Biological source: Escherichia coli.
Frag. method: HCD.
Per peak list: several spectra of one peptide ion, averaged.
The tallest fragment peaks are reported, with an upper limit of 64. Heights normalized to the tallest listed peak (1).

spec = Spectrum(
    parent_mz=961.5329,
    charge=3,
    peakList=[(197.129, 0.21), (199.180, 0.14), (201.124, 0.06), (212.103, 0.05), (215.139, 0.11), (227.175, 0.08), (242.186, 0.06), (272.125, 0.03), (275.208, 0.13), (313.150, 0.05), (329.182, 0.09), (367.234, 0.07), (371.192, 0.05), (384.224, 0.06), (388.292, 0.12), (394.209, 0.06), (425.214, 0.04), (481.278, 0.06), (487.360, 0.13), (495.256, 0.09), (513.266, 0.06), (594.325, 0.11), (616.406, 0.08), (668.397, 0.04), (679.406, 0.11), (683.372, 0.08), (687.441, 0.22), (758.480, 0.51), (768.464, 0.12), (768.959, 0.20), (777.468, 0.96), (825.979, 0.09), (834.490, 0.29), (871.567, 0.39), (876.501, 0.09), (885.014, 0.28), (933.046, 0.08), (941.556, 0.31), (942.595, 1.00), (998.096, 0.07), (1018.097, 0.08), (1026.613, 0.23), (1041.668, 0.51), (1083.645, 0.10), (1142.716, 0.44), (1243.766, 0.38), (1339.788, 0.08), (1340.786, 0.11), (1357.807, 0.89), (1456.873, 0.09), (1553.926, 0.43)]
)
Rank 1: TC[+57.0215]PKAC[+57.0215]IGIITNPVNTTVAIAAEVLKK
Probability correct: 0.99
Runners-up: n/a
Protein: Malate dehydrogenase (mdh, P61889)
Residues the ladder does not order: T1-I7
Annotation:
197.129: int. PV
199.180: int. II-CO
201.124: int. TV
212.103: int. NP
215.139: int. IT
227.175: int. II
242.186: int. LK
272.125: int. AAE
275.208: y2
313.150: int. TNP
329.182: int. ITN
371.192: int. AAEV
388.292: y3
425.214: int. NPVN
487.360: y4
513.266: int. PVNTT
616.406: y5
679.406: y13^2
687.441: y6
758.480: y7
768.464: y15-H2O^2
768.959: y15-NH3^2
777.468: y15^2
825.979: y16-NH3^2
834.490: y16^2
871.567: y8
876.501: y17-NH3^2
885.014: y17^2
933.046: y18-NH3^2
941.556: y18^2
942.595: y9
998.096: y19^2
1018.097: y20-NH3^2
1026.613: y20^2
1041.668: y10
1142.716: y11
1243.766: y12
1339.788: y13-H2O
1340.786: y13-NH3
1357.807: y13
1456.873: y14
1553.926: y15